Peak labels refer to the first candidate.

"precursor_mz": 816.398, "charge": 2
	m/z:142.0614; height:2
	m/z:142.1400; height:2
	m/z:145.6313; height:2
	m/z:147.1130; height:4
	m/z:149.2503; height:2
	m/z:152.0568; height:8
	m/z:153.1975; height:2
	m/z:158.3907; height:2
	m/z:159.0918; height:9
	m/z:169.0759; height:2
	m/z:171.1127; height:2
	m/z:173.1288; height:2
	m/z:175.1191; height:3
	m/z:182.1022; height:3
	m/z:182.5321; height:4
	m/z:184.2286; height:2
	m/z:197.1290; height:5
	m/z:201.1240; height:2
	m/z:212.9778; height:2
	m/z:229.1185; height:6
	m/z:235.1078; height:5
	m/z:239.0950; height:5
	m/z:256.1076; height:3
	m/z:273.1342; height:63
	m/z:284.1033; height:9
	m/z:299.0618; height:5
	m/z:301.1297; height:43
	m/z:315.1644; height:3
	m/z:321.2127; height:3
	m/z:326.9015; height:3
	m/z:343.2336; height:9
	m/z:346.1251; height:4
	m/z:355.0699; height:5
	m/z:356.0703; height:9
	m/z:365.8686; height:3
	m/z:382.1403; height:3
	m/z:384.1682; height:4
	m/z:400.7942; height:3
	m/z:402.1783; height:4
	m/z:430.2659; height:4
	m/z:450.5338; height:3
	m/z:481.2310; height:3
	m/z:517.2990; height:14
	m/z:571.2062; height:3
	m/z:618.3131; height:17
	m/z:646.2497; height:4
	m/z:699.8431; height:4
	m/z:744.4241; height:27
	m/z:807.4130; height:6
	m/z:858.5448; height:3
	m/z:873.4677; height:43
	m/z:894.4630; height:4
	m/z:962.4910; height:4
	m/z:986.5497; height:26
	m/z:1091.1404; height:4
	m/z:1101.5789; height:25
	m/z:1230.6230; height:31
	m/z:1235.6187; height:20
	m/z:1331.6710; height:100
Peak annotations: 147.1130 (y1); 159.0918 (imm. W); 171.1127 (int GI); 173.1288 (int IS-28); 197.1290 (int PV); 201.1240 (int IS); 229.1185 (int DI); 273.1342 (a2); 284.1033 (b2-17); 301.1297 (b2); 315.1644 (int GGIS); 343.2336 (y3); 346.1251 (int TED); 384.1682 (b3-18); 402.1783 (b3); 430.2659 (y4); 517.2990 (y5); 646.2497 (b5); 744.4241 (y8); 873.4677 (y9); 986.5497 (y10); 1101.5789 (y11); 1230.6230 (y12); 1331.6710 (y13)
Candidate peptides: {"NWTEDIEGGISSPVK": "99%"}
Modified residues: none; Molecular formula: C71H110N18O26; Share of listed intensity explained: 74%; Cleavages seen: 10 of 14; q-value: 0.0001; Protein match: Nuclear factor 1 C-type (Nfic, P70255); Species: Mus musculus; Precursor neutral mass: 1630.781 Da; Stretches of unproven order: N1-W2, G8-I10, P13-V14

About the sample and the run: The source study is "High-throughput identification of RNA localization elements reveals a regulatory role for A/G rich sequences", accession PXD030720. The sample analysed here came from Mus musculus. The sample: material: RNA pull-down eluate from differentiated neuronal cell lysate; extract: desthiobiotinylated RNA affinity purification. Peptides were produced with trypsin as the protease. Note that the instrument was Q Exactive HF. Multiply charged fragments may be listed at their singly charged m/z, since the data were charge-deconvoluted.